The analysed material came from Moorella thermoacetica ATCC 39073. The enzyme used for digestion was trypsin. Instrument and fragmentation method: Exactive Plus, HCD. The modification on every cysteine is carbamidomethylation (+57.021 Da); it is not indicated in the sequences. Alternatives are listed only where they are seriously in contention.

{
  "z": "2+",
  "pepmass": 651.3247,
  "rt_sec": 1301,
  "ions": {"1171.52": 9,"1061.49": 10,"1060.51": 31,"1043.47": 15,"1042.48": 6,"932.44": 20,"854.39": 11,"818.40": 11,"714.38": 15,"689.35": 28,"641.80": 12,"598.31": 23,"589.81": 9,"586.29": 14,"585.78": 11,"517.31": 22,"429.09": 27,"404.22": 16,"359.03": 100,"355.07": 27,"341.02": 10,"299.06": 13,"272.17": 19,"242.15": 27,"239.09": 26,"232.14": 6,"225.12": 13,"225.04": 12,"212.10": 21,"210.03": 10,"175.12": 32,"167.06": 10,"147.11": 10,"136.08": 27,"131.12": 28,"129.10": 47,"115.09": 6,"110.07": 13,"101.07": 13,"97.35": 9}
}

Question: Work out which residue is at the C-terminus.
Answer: Residue: arginine (R).

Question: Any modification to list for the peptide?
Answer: No reportable modification.

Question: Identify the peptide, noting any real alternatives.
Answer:
1. LQQNEGDLGTAR (confidence 99%)

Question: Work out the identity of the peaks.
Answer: {"immonium Q": 101.07, "y_1": 175.12, "b_2-NH3": 225.12, "b_2": 242.15, "y_4": 404.22, "y_5": 517.31, "y_11-H2O^2+": 585.78, "y_7": 689.35, "y_8": 818.40, "y_9": 932.44, "y_10-H2O": 1042.48, "y_10-NH3": 1043.47, "y_10": 1060.51, "y_11-NH3": 1171.52}

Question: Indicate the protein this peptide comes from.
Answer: ATP-dependent helicase/nuclease subunit A (addA, Q2RL77), residues 884 to 895 (not unique: other genes encoding it, 2).

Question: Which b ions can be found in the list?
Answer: b2.

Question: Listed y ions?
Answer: y1, y4, y5, y7, y8, y9 and y10.

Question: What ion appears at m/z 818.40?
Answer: m/z 818.40 is due to y_8, that is, the last 8 residues (EGDLGTAR), charge 1+.